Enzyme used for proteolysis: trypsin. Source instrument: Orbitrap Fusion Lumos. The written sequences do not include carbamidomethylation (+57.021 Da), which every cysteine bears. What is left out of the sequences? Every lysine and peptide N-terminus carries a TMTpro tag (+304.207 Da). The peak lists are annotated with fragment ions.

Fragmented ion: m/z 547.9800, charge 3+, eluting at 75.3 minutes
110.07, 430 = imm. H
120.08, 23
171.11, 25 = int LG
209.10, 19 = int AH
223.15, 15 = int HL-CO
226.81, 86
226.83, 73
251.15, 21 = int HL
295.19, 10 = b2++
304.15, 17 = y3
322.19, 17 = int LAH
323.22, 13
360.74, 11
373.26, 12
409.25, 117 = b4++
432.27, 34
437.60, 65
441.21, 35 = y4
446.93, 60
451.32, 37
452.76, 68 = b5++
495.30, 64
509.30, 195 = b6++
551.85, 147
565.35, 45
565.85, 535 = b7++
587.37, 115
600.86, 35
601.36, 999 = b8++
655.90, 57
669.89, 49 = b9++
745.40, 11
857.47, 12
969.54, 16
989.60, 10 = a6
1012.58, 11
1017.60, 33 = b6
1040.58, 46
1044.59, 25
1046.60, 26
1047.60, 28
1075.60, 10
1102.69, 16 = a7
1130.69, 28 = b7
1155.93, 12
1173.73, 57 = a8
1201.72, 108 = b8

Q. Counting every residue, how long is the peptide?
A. Length: 12 residues.

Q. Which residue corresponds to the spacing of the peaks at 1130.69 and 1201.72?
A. For a gap of 71.03, the match is alanine (A), with residue mass 71.04.

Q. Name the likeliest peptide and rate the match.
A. QRLDSLLAHLGD
Reliability: very strong

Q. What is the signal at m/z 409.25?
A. m/z 409.25 is labelled b4++, which refers to the first 4 residues (QRLD), charge 2+.

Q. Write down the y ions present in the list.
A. y3 and y4.

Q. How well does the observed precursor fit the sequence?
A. By calculation the m/z is 547.9796, which means an error of +0.7 ppm.